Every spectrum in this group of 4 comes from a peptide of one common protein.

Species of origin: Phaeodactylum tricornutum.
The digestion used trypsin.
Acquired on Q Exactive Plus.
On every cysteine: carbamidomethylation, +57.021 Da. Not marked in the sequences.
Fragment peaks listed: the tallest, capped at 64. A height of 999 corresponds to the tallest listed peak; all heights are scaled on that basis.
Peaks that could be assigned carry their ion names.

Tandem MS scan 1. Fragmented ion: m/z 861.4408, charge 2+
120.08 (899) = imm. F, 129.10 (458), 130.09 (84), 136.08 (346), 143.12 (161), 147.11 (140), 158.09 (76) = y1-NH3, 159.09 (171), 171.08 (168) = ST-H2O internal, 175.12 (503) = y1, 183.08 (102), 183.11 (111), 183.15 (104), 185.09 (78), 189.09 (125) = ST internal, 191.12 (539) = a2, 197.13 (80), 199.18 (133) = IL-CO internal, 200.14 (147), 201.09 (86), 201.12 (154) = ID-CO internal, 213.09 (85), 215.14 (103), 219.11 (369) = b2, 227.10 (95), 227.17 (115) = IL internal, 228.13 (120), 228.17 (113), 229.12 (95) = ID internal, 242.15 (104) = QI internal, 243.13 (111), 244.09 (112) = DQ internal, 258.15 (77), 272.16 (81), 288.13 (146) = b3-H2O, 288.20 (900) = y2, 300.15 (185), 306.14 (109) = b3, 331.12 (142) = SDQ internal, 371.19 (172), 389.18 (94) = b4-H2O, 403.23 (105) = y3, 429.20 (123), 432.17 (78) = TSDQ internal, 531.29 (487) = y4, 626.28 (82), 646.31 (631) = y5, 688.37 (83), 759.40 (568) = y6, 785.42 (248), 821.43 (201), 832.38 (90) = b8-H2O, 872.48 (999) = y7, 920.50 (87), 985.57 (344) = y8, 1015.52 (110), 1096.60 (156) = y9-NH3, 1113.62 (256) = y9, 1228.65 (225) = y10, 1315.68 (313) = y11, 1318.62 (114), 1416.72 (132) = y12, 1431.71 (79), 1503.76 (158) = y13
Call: AFSTSDQILIDQDLR
Estimated confidence: 99%
Competing matches: -

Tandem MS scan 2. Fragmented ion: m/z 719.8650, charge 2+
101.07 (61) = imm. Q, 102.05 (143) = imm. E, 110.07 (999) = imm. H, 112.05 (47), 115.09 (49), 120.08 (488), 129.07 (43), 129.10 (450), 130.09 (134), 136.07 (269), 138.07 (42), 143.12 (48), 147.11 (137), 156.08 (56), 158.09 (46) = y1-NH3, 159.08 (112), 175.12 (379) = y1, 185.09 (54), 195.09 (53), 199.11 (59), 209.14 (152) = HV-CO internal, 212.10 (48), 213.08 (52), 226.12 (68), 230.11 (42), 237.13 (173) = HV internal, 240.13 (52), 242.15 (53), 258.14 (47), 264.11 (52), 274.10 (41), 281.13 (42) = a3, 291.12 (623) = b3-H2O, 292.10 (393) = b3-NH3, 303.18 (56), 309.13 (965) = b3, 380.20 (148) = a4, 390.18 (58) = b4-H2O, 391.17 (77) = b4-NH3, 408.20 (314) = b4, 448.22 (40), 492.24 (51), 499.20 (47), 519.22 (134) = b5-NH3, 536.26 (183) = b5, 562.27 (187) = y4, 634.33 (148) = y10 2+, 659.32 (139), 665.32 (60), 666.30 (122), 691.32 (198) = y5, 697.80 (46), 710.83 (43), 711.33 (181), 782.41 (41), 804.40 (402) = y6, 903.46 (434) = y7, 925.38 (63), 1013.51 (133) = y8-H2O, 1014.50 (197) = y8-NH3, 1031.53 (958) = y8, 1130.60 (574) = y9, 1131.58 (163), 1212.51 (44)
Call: GNHVQVIECNLR
Estimated confidence: 99%
Competing matches: -

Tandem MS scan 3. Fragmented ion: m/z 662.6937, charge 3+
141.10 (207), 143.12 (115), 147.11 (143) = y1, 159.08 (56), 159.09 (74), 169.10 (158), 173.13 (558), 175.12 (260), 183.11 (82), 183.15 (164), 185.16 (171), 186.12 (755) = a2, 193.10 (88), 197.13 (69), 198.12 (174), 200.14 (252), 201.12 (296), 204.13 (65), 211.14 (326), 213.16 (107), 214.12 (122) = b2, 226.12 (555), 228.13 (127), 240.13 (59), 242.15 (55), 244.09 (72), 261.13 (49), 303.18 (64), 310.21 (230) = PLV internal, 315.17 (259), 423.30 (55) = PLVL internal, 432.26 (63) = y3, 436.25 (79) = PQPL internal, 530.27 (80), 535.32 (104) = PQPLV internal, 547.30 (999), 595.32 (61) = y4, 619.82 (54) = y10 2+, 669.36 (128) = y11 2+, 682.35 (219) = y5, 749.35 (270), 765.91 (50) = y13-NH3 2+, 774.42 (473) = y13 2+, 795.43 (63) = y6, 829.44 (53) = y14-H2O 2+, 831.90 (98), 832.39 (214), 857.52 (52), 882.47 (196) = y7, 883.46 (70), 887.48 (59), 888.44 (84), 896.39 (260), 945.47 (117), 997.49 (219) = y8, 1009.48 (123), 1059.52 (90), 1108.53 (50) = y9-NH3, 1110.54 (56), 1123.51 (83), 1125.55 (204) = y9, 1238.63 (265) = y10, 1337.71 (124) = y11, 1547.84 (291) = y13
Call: NVPQPLVLQDSLSYERK
Estimated confidence: 99%
Competing matches: -

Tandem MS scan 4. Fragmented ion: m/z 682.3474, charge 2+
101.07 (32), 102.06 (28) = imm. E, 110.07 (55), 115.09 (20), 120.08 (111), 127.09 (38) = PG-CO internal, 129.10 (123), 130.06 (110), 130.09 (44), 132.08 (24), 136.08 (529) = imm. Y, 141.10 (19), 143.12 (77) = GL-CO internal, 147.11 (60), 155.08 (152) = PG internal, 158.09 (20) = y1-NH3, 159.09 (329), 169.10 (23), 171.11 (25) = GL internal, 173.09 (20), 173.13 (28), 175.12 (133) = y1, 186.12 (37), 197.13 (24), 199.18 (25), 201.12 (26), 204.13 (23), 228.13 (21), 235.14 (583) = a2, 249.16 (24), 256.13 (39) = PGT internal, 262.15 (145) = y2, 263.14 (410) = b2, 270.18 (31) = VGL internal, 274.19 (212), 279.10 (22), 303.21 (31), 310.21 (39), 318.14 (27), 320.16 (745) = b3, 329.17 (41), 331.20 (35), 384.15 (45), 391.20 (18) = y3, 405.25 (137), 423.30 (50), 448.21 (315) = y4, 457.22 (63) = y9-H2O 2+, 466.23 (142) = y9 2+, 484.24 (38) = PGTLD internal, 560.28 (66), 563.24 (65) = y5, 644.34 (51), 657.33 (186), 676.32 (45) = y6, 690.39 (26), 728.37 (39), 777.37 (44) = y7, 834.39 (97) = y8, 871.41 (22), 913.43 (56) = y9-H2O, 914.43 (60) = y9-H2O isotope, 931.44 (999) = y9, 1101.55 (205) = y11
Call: YVGLPGTLDGESR
Estimated confidence: 99%
Competing matches: -

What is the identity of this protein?
Carbamoyl-phosphate synthase (glutamine-hydrolyzing) (PTTT1_LOCUS19455, A0A8J9TBH4).

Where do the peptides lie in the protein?
NVPQPLVLQDSLSYERK (228-244), AFSTSDQILIDQDLR (441-455), YVGLPGTLDGESR (751-763), GNHVQVIECNLR (1131-1142).

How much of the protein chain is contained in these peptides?
4% of the sequence (57 out of 1374 residues).